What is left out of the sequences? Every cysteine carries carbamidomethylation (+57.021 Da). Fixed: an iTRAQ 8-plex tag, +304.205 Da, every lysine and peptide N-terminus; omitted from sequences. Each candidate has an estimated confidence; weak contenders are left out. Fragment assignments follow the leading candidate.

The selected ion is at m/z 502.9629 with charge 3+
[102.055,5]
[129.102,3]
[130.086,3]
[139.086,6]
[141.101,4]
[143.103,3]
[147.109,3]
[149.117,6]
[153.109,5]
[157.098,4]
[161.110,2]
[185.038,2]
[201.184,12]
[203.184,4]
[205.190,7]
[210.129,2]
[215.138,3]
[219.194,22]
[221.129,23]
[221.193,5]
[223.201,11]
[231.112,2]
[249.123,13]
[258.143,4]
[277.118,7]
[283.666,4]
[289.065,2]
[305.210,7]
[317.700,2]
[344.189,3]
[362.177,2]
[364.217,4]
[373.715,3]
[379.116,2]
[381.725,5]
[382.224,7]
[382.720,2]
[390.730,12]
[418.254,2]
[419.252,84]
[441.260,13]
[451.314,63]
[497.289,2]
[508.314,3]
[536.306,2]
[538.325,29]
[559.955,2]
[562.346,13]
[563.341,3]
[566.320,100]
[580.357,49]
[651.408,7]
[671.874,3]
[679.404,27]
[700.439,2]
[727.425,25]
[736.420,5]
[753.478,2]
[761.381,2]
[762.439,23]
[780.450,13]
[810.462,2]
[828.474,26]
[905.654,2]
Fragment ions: 102.055 -> imm E; 215.138 -> int. LT; 221.129 -> int. TF-28; 231.112 -> int. TF-18; 249.123 -> int. TF; 277.118 -> int. FE; 305.210 -> cleaved tag; 364.217 -> y(3)^2; 419.252 -> b(1); 451.314 -> y(1); 497.289 -> precursor-17^3; 536.306 -> y(6)-17^2; 538.325 -> a(2); 562.346 -> y(2)-18; 566.320 -> b(2); 580.357 -> y(2); 651.408 -> a(3); 679.404 -> b(3); 727.425 -> y(3); 762.439 -> b(4)-18; 780.450 -> b(4); 810.462 -> y(4)-18; 828.474 -> y(4)
Likeliest peptide: NFLTFEK
Certainty: very high
Could also be: -
PTMs: only the fixed ones
Formula: C57[13C]14H111N15[15N]2O18
Theoretical neutral mass: 1505.8703 Da
Precursor mass error: -2.3 ppm
Share of listed intensity explained: 74%
Bond coverage: 6 of 6
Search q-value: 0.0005
From protein: Methionine synthase (PTTT1_LOCUS31673, A0A8J9X531)
Position in protein: 280-286
Neutral mass: 1505.867 Da

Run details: Species sampled: Phaeodactylum tricornutum. Experimental condition: material: cells. Proteolysis: trypsin. Instrument = LTQ Orbitrap Velos.